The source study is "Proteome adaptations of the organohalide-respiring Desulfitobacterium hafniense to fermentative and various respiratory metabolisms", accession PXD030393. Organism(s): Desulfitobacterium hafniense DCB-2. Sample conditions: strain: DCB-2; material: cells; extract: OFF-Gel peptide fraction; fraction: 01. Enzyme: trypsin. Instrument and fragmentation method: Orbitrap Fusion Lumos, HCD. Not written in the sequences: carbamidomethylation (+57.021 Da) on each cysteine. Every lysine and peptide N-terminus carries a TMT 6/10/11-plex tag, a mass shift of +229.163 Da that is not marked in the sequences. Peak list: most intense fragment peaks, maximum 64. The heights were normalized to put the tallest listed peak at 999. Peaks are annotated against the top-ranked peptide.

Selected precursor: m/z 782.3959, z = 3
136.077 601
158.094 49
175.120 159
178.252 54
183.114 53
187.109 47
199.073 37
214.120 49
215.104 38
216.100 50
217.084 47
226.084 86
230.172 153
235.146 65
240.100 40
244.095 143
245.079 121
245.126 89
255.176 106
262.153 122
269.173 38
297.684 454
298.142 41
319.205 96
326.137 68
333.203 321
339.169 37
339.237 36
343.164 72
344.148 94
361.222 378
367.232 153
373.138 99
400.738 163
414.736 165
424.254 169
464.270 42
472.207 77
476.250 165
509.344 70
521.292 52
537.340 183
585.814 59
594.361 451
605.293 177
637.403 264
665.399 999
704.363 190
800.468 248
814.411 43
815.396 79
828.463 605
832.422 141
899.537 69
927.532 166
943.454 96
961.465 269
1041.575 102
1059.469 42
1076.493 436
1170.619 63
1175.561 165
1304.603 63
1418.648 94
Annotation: immonium Y at 136.08 | y1-NH3 at 158.09 | y1 at 175.12 | int. VS at 187.11 | int. VN at 214.12 | int. VD at 215.10 | int. NE-CO at 216.10 | int. DE-CO at 217.08 | int. NE-H2O at 226.08 | whole tag at 230.17 | int. NE at 244.10 | int. DE at 245.08 | y2-NH3 at 245.13 | y2 at 262.15 | b3^2 at 269.17 | b4^2 at 297.68 | int. EVD-H2O at 326.14 | b5^2 at 333.20 | a1 at 339.24 | int. VNE at 343.16 | int. EVD at 344.15 | y3 at 361.22 | b1 at 367.23 | int. DEQ at 373.14 | b6^2 at 414.74 | b2 at 424.25 | b7^2 at 464.27 | int. VDEQ at 472.21 | y4 at 476.25 | a3 at 509.34 | b8^2 at 521.29 | b3 at 537.34 | b9^2 at 585.81 | b4 at 594.36 | y5 at 605.29 | a5 at 637.40 | b5 at 665.40 | y6 at 704.36 | a6 at 800.47 | y7-H2O at 814.41 | y7-NH3 at 815.40 | b6 at 828.46 | y7 at 832.42 | a7 at 899.54 | b7 at 927.53 | y8-H2O at 943.45 | y8 at 961.47 | b8 at 1041.58 | y9-NH3 at 1059.47 | y9 at 1076.49 | b9 at 1170.62 | y10 at 1175.56 | y11 at 1304.60 | y12 at 1418.65
Peptide call: HGLGAYVNEVDEQVEDVSR
Estimated confidence: very high
PTMs: only the fixed ones
Formula: C97[13C]4H158N27[15N]O36
Precursor mass error: +6.8 ppm
Bonds covered: 18 of 18
Protein match: GntR domain protein (Dhaf_4413, B8FVL6)
Observed mass: 2344.166 Da